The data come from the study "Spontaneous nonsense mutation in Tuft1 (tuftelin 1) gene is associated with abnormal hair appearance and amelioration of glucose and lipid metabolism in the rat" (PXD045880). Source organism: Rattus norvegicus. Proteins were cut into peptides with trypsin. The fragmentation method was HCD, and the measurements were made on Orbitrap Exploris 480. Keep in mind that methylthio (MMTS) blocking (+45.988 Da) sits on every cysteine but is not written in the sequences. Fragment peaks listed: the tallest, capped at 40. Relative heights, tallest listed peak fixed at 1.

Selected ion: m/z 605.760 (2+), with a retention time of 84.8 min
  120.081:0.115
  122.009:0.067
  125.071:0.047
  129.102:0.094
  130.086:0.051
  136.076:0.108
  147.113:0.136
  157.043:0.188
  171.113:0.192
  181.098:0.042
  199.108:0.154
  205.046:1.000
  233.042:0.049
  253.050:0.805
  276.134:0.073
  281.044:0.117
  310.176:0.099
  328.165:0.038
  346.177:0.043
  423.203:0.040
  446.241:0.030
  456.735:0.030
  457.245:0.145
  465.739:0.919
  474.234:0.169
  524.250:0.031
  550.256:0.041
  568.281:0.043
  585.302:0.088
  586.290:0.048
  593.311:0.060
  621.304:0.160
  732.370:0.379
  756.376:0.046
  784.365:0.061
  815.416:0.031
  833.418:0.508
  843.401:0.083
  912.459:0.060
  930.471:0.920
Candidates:
1) CMPTFQFYK	99%
Calculated monoisotopic mass: 1209.5021 Da; Intensity explained: 78%; Backbone bonds with an ion: 7 of 8; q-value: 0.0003; Order not fixed by the main ion series: C1-M2
Matched peaks: y1 +K 147.113; y2 +Y 310.176; y3 +F 457.245; y4 +Q 585.302; y5 +F 732.370; y6 +T 833.418; y7 +P 930.471; y7^2 465.739; b2 +CM 281.044; y1-H2O 129.102; y1-NH3 130.086; y4-NH3 568.281; y7-H2O 912.459; y7-H2O^2 456.735; a1 122.009; a2 253.050; internal PT-CO 171.113; internal PT-H2O 181.098; internal PT 199.108; internal FQ 276.134; internal PTF-H2O 328.165; internal PTF 346.177; internal FQF 423.203; internal PTFQ 474.234; internal TFQF 524.250; internal PTFQF 621.304; internal PTFQFY 784.365; imm F 120.081; imm Y 136.076